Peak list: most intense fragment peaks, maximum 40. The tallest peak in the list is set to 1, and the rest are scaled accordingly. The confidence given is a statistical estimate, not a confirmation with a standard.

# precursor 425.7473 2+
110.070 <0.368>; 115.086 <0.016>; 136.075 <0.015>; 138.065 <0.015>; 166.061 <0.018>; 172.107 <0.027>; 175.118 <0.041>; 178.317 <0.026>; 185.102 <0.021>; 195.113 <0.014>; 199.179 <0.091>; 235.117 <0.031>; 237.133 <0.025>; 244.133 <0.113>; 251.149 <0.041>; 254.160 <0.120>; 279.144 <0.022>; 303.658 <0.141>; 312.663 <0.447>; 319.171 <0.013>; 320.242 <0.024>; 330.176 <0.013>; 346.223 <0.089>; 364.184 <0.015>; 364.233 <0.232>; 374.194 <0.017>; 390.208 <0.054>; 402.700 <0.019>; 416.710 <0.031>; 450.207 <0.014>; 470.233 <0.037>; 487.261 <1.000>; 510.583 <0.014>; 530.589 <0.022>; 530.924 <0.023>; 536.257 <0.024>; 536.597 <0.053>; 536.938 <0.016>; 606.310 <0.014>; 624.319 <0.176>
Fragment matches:
mz,ion
175.118,y1 +R
319.171,y3 +SG
390.208,y4 +A
487.261,y5 +P
244.133,y5^2
624.319,y6 +H
312.663,y6^2
364.233,b3 +LIH
470.233,y5-17
606.310,y6-18
303.658,y6-18^2
346.223,b3-18
199.179,a2
235.117,internal HP
251.149,internal IH
110.070,imm(H)
Best candidate: LIHPASGR (prob. 99%)
Mods: none; Mass error: -2.4 ppm; Cleavages seen: 5 of 7; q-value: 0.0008; Precursor neutral mass: 849.480 Da

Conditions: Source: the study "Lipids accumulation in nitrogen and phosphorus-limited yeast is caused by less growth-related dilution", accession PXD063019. The study covers Yarrowia lipolytica and Rhodotorula toruloides. Sample conditions: strain: IFO0880; material: cells; method: label-free data-dependent acquisition, Orbitrap Fusion Lumos. Peptides were produced with trypsin as the protease. These are HCD spectra.